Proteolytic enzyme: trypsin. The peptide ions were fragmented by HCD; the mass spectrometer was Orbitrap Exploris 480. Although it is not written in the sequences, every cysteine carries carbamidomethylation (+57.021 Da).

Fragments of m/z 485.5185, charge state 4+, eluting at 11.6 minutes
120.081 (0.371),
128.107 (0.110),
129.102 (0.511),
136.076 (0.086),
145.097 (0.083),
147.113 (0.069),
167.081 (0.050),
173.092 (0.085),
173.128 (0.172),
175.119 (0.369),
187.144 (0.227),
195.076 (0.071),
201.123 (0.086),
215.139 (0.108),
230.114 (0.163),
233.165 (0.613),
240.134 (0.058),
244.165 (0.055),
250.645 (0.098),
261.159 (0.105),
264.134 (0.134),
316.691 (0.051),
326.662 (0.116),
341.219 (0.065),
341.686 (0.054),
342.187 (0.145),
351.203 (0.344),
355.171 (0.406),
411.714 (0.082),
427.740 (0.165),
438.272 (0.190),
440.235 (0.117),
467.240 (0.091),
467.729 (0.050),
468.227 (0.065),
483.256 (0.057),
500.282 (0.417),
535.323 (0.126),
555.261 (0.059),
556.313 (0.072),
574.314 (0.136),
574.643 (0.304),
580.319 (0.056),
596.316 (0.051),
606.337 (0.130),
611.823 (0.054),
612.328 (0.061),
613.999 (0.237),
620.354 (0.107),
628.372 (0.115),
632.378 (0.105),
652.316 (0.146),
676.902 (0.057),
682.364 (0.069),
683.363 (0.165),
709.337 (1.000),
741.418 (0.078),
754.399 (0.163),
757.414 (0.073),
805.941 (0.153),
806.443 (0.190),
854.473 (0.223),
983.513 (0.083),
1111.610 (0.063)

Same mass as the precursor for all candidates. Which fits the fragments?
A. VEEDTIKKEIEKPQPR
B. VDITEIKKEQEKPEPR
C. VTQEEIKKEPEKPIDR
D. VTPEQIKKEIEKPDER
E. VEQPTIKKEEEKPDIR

It is C, VTQEEIKKEPEKPIDR. Matched ions (b and y): 2 for A, 3 for B, 17 for C, 4 for D and 6 for E.

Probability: 99%
Peak labels: 173.128 [a2], 175.119 [y1], 201.123 [b2], 250.645 [y4++], 427.740 [y7++], 483.256 [y4-NH3], 500.282 [y4], 556.313 [y9++], 580.319 [y14+++], 613.999 [y15+++], 620.354 [y10++], 628.372 [y5], 676.902 [y11++], 741.418 [y12++], 757.414 [y6], 805.941 [y13++], 806.443 [y13++ M+1], 854.473 [y7], 983.513 [y8], 1111.610 [y9]